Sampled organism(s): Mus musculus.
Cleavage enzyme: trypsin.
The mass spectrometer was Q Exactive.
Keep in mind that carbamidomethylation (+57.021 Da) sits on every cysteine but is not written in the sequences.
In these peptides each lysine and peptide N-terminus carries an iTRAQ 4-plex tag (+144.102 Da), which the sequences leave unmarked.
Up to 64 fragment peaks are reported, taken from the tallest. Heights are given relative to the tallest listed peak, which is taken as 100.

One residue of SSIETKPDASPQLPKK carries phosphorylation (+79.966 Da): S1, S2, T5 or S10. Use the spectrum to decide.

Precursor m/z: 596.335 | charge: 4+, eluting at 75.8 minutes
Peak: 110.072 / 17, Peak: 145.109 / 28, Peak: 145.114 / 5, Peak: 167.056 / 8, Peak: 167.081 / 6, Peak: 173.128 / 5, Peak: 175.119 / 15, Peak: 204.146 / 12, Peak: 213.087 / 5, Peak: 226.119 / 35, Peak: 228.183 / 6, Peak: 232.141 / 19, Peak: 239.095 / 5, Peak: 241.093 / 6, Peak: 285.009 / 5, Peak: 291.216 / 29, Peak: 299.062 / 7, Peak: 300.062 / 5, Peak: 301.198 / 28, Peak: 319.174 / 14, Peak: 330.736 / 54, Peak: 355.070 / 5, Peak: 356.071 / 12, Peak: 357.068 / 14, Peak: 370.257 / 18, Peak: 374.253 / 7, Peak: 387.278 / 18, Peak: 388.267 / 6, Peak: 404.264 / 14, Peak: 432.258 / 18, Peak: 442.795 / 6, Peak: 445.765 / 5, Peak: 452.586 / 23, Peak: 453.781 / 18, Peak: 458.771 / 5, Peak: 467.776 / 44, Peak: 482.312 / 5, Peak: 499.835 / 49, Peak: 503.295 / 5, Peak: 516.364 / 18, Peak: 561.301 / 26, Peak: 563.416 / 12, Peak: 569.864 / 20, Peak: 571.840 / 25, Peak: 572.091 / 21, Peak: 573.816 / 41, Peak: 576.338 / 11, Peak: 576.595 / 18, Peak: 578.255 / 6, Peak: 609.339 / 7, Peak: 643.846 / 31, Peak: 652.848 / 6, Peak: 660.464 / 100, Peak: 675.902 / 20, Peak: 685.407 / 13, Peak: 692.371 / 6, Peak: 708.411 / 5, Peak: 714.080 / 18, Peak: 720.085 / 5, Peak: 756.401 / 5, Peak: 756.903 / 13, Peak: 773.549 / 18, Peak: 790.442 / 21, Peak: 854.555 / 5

b6(2+) at 467.776, b8(2+) at 573.816 and b9(2+) at 609.339 can be explained by S10 but not by T5. Putting the modification on S10 matches b6(2+) at 467.776, b4 at 561.301 and b8(2+) at 573.816; putting it on S2 does not. The assignment to S10 agrees with b6(2+) at 467.776, b4 at 561.301 and b8(2+) at 573.816, while the assignment to S1 does not. The site is S10: SSIETKPDAS[Phospho]PQLPKK.

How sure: 99%
Matched peaks: y3 660.464 | y3(2+) 330.736 | y6(2+) 499.835 | b6(2+) 467.776 | b8(2+) 573.816 | int(PQ) 226.119 | b10-H3PO4(2+) 643.846 | y1 291.216 | whole tag 145.109 | b4 561.301 | parent-H3PO4(4+) 571.840 | parent-H3PO4(4+)+i 572.091 | y10-H3PO4(2+) 675.902 | y8-H3PO4(2+) 569.864 | b1 232.141 | b3 432.258 | int(KP) 370.257 | y4 773.549 | y4(2+) 387.278 | a3 404.264 | b2 319.174 | a1 204.146 | y2 563.416 | int(TK) 374.253 | b9(2+) 609.339 | b11-H3PO4(2+) 692.371 | y5-NH3(2+) 442.795 | b6-H2O(2+) 458.771 | int(PD) 213.087 | int(ETK) 503.295 | b12-H3PO4(2+) 756.401